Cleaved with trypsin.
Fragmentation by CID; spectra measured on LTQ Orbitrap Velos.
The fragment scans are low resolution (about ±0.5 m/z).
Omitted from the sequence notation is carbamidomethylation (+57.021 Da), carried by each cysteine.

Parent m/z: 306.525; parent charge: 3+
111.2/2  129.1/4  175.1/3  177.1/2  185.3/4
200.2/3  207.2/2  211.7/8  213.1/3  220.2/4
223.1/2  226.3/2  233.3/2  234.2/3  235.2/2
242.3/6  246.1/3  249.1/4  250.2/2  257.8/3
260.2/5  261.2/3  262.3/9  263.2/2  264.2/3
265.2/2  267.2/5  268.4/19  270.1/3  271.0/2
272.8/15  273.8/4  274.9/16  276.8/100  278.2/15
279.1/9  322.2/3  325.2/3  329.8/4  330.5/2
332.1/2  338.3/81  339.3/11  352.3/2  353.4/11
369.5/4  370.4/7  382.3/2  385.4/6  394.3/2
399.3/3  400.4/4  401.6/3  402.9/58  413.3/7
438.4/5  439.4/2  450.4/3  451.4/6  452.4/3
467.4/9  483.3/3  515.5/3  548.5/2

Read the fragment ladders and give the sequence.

The precursor is at m/z 306.525, its charge is 3+, and its neutral mass is 916.553 Da.

From the C-terminus, the y series, with water plus one proton (19.018) as its origin:
y1 175.1: +156.1 = R
y2 338.3: +163.2 = Y
y3 451.4: +113.1 = L/I
y4 548.5: +97.1 = P
Final y -> MH+: 369.1 = a gap, left open

Reading the b ions from the N-terminus, with a proton (1.007) as the start:
b2 242.3: +241.3 = a gap, perhaps K/Q + L/I
b3 370.4: +128.1 = K/Q
b4 467.4: +97.0 = P
Between the last b ion and the whole peptide (MH+ - H2O): 432.1 = a gap, left open

The steps fix [gap 241.3](K/Q)PLYR, where a mass stands for residues that they leave open. L = Leu or Ile.

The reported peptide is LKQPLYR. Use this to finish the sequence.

The gap of 241.3 is LK, calculated 241.179.
Its calculated mass is 916.549 Da, and the precursor gives 916.553.

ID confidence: 99%
Identified fragments: 175.1 (y1); 242.3 (b2); 274.9 (y4(2+)); 338.3 (y2); 352.3 (b3-H2O); 353.4 (b3-NH3); 370.4 (b3); 402.9 (y6(2+)); 451.4 (y3); 467.4 (b4); 548.5 (y4)